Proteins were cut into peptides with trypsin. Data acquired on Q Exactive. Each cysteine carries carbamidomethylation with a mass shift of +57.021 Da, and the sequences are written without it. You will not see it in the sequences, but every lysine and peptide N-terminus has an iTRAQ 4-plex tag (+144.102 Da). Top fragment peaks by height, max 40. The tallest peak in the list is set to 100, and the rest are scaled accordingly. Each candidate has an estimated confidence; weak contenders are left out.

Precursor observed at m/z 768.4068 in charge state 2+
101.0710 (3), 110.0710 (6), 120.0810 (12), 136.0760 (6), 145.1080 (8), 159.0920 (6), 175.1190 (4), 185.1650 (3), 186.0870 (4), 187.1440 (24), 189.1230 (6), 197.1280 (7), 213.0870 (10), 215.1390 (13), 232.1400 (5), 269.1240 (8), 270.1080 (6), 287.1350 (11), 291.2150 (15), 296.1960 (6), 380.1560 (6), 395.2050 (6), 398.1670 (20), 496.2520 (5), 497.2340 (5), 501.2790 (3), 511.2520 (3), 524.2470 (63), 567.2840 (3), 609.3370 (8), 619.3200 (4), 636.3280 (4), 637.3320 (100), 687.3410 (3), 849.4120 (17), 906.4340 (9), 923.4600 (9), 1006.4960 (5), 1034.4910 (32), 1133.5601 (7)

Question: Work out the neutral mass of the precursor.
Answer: That works out to 1534.799 Da: (m/z − 1.00728) × 2.

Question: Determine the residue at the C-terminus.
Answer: Residue: glycine (G).

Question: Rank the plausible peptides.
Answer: SYELPDGQVITIG [99%]

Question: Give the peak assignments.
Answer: immonium Q at 101.07, immonium Y at 136.08, cleaved tag at 145.11, int. GQ at 186.09, int. IT-CO at 187.14, y2 at 189.12, int. IT-H2O at 197.13, int. PD at 213.09, int. IT at 215.14, b1 at 232.14, int. PDG at 270.11, b2 at 395.21, int. PDGQ at 398.17, a3 at 496.25, int. PDGQV at 497.23, b3 at 524.25, a4 at 609.34, b4-H2O at 619.32, b4 at 637.33, b6 at 849.41, b7 at 906.43, a8 at 1006.50, b8 at 1034.49, b9 at 1133.56

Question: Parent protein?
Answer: Actin, cytoplasmic 2 (Actg1, P63260), residues 239 to 251; it is shared, with other genes numbering 7.

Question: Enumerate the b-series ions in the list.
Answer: b1, b2, b3, b4, b6, b7, b8 and b9.

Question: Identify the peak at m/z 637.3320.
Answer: The peak at m/z 637.3320 is assigned to b4, which represents the first 4 residues (SYEL), charge 1+.